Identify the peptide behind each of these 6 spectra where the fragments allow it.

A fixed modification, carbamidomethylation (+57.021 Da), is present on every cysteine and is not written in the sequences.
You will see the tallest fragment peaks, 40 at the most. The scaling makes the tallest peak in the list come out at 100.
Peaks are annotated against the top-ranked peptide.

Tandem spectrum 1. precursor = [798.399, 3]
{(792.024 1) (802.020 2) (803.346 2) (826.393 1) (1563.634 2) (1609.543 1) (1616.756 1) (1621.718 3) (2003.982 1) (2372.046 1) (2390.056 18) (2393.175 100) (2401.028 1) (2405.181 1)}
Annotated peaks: 826.39 = y13 2+; 2393.18 = p
Peptide call: VTSTPQKPQAEQEENRFTFR (low)

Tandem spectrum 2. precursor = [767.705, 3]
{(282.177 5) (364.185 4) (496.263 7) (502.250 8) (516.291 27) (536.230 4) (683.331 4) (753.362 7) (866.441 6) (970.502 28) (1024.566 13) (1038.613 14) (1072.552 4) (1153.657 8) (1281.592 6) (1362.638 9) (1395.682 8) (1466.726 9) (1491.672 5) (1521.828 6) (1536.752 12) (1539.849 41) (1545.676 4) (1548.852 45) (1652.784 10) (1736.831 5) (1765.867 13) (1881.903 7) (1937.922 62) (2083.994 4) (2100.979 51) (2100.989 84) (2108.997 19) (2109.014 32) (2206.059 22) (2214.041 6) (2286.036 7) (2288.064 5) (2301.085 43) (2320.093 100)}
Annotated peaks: 364.19 = b3; 496.26 = y4; 536.23 = b5; 753.36 = y7; 866.44 = y8; 1395.68 = y13; 1466.73 = y14; 1652.78 = y16; 1765.87 = y17; 1937.92 = y19; 2100.98 = y20; 2109.00 = b21-H2O; 2214.04 = y21; 2301.09 = p
Peptide call: SLYGDLDAALSAEELADAPHSR (high)

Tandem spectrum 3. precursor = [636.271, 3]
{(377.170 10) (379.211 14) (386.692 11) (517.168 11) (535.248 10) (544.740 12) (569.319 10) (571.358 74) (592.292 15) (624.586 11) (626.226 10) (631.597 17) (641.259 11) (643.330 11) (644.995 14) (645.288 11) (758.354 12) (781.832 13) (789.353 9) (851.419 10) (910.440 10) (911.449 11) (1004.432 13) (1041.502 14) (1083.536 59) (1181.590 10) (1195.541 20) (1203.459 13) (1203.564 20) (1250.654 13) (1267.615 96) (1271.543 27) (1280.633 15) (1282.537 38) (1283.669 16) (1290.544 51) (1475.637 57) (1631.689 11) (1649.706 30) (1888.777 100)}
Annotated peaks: 535.25 = y5; 544.74 = y9 2+; 645.29 = y11 2+; 781.83 = y14 2+; 1271.54 = y11-H2O; 1475.64 = y13; 1631.69 = y15-H2O; 1649.71 = y15
Peptide call: QESSGENSMWVHSASDR (high)

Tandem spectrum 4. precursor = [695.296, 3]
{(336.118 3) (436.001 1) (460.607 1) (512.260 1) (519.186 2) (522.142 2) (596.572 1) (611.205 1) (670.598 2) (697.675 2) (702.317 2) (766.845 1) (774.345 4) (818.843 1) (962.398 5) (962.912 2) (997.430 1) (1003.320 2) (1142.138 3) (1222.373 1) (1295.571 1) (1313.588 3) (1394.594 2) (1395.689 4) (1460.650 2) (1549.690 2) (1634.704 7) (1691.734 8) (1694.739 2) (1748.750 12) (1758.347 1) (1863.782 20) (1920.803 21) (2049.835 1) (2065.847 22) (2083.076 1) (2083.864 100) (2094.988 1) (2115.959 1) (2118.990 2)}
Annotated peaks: 336.12 = b3; 519.19 = b6-H2O; 702.32 = y5; 774.35 = y13 2+; 1295.57 = y11-H2O; 1313.59 = y11; 1460.65 = y12; 1634.70 = y14; 1691.73 = y15; 1748.75 = y16; 1863.78 = y17; 1920.80 = y18; 2083.86 = p
Peptide call: YGDGGSSFQSTTGHCVHMR (very high)

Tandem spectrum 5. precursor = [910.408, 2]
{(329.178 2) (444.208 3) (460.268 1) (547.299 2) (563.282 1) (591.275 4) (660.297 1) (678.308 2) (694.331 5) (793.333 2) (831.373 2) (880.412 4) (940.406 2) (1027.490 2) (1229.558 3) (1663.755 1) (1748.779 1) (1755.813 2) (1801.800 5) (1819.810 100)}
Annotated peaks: no assignments
Peptide call: unknown

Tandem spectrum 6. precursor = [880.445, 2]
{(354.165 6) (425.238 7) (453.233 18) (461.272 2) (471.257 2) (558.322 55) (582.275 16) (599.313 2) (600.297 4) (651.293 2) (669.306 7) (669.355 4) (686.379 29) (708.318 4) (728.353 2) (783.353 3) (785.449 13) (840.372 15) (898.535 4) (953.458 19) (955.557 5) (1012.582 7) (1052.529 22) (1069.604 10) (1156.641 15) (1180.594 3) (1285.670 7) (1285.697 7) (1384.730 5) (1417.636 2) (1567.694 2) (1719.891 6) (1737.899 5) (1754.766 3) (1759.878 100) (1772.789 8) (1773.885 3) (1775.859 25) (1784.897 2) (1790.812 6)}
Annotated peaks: no assignments
Peptide call: none found

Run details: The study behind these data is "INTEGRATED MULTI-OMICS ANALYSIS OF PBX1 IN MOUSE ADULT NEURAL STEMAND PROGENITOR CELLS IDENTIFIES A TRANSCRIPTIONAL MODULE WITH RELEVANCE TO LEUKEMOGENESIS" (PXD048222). Species of origin: Mus musculus. The study examines how the transcription factor PBX1 acts in adult mouse neurogenesis, combining ChIP-seq, ATAC-seq, RNA-seq and spatial transcriptomics. Mass spectrometry was used to validate predicted PBX1 interaction partners, such as the class I bHLH proteins TCF3, TCF4 and TCF12, in adult neural stem and progenitor cells. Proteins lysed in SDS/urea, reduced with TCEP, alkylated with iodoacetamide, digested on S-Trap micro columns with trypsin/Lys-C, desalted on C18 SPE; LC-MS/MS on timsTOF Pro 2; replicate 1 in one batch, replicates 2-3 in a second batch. Peptides were generated by digestion with trypsin. Spectra were acquired on timsTOF Pro 2. The software merged each recognised isotope cluster into one peak at charge 1.